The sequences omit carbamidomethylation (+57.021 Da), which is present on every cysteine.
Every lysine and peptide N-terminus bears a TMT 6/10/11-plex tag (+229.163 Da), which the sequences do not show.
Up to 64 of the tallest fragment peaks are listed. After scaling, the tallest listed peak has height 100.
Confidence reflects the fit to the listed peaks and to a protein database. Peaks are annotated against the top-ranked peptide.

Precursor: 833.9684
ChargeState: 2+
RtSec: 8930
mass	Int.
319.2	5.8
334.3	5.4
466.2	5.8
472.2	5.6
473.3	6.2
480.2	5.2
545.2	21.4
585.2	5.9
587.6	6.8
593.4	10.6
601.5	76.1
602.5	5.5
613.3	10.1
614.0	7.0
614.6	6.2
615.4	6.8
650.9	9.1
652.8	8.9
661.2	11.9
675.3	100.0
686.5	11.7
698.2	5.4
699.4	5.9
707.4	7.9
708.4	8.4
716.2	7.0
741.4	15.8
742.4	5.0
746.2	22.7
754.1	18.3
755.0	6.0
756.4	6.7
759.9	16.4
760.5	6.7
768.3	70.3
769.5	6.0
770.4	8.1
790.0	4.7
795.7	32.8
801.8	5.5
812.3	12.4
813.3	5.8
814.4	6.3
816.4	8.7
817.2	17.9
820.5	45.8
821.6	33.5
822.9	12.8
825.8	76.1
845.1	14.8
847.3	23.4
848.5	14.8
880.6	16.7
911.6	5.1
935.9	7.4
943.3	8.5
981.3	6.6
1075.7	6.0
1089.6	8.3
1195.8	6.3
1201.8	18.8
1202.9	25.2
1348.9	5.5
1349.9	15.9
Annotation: {"y2 +WN": 319.2, "y3 +F": 466.2, "y7": 847.3, "b2 +IH": 480.2, "b3 +I": 593.4, "b4 +N": 707.4, "b5 +L": 820.5, "b9": 1201.8, "b9(2+)": 601.5, "b10 +F": 1348.9, "b11(2+) +W": 768.3, "y5-H2O or b10(2+)": 675.3, "prec-NH3(2+)": 825.8}
Proposed peptide: IHINLPGNIFWN
Conf.: 99%
Modified residues: only the fixed ones
Precursor mass error: +1.7 ppm
Explained intensity: 45%
Bond coverage: 7 of 11
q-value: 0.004
Species: Paratrimastix pyriformis
Cleavage: one end was not made by the enzyme

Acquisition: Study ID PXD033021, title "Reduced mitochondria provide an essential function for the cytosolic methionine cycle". The material is from Paratrimastix pyriformis. The sample: material: cells; tmt channels: differential centrifugation subcellular fractions (LOPIT). Digestion protease: trypsin. Data were collected with CID fragmentation on Orbitrap Fusion. Low-resolution MS/MS; allow 0.5 m/z on fragment masses.